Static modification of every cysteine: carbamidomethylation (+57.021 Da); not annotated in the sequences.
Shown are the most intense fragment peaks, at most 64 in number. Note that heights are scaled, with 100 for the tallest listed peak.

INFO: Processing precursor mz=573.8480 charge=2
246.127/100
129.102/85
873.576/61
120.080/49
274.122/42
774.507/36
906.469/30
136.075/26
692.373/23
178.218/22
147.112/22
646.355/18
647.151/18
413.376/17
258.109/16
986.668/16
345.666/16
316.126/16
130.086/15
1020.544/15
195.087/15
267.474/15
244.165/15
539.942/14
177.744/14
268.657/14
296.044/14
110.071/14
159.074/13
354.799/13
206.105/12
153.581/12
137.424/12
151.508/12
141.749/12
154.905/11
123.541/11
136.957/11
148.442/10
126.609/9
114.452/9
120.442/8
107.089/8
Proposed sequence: CIVSVLSIKK
Reliability: probable, 90%
Modified residues: only the fixed ones; Molecular formula: C51H95N13O14S; Theoretical neutral mass: 1145.6842 Da; Precursor error: -2.4 ppm; Explained intensity: 41%; Bonds covered: 4 of 9; Protein match: Ribosomal RNA small subunit methyltransferase E (Fjoh_4594, A5FB28); Location: 60-69; Precursor neutral mass: 1145.681 Da; Stretches of unproven order: S4-K9
Annotation: 246.127 (a2) | 129.102 (y1-H2O) | 873.576 (y8) | 274.122 (b2) | 774.507 (y7) | 147.112 (y1) | 986.668 (y9) | 130.086 (y1-NH3)

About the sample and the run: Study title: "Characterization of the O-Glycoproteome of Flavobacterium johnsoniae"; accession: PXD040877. Species: Flavobacterium johnsoniae UW101. Sample conditions: strain: UW101; extract: SDS-PAGE gel bands, trypsin digest. Proteins were digested with trypsin. MS instrument: Orbitrap Fusion Lumos.